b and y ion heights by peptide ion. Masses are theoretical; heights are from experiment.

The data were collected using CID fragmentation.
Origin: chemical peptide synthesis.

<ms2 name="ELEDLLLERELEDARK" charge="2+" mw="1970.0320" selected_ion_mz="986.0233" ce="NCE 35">
<mzs>374.2510 489.2780 600.2875 618.3206 677.3666 686.3832 713.3716 731.4046 742.9252 800.4387 826.4557 860.4472 864.9600 912.9705 921.5020 955.4982 1016.5483 1145.5909 1240.6420 1258.6750 1353.7261 1371.7590 1482.7687 1597.7955</mzs>
<intensities>8 4 3 3 1 1 5 4 8 2 5 12 2 4 1 100 3 3 2 4 1 2 2 2</intensities>
<assignment>"y3" "y4" "b5" "y5" "b11^2+" "y11^2+" "b6" "y6" "y12^2+" "y13^2+" "b7" "y7" "y14^2+" "b15^2+" "y15^2+" "b8" "y8" "y9" "b10" "y10" "b11" "y11" "b12" "b13"</assignment>
</ms2>

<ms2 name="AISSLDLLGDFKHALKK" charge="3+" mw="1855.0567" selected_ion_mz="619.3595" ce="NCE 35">
<mzs>185.1284 436.2793 459.3289 522.3035 578.8455 596.3879 635.3875 692.9010 699.3748 700.3876 749.4431 792.9590 836.4750 855.4828 871.5512</mzs>
<intensities>2 1 1 1 1 2 2 6 1 2 4 8 100 1 1</intensities>
<assignment>"b2" "y7^2+" "y4" "y9^2+" "y10^2+" "y5" "y11^2+" "y12^2+" "b13^2+" "b7" "y13^2+" "y14^2+" "y15^2+" "b16^2+" "y7"</assignment>
</ms2>

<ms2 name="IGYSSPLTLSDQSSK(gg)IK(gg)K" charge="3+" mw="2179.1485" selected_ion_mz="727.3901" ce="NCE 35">
<mzs>334.1761 389.2507 416.2560 421.2082 502.3347 508.2402 523.8013 581.3148 605.2930 624.8307 681.3728 718.3770 731.8966 744.4727 788.4387 819.4247 831.5047 836.9650 880.4811 918.5367 923.9971 932.5088 1005.5287 1017.5287 1034.0394 1046.5953 1134.5677 1248.6543</mzs>
<intensities>6 3 1 6 3 7 3 26 1 8 7 14 2 1 5 2 8 82 29 2 57 3 40 7 100 2 1 3</intensities>
<assignment>"b3" "y2" "y5^2+" "b4" "y3" "b5" "y7^2+" "y8^2+" "b6" "y9^2+" "y10^2+" "b7" "y11^2+" "y4" "y12^2+" "b8" "y5" "y13^2+" "y14^2+" "y6" "y15^2+" "b9" "y16^2+" "b17^2+" "y17^2+" "y7" "b11" "y9"</assignment>
</ms2>

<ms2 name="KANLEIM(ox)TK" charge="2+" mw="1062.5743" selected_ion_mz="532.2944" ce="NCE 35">
<mzs>200.1394 248.1605 314.1823 395.1959 408.7178 427.2664 432.7284 459.2417 468.2469 508.2799 556.3090 637.3225 669.3930 750.4066 816.4284 864.4495 917.4761 935.4866</mzs>
<intensities>7 10 7 17 7 17 10 10 20 63 13 50 23 30 17 60 23 100</intensities>
<assignment>"b2" "y2" "b3" "y3" "b7^2+" "b4" "y7^2+" "b8^2+" "y8^2+" "y4" "b5" "y5" "b6" "y6" "b7" "y7" "b8" "y8"</assignment>
</ms2>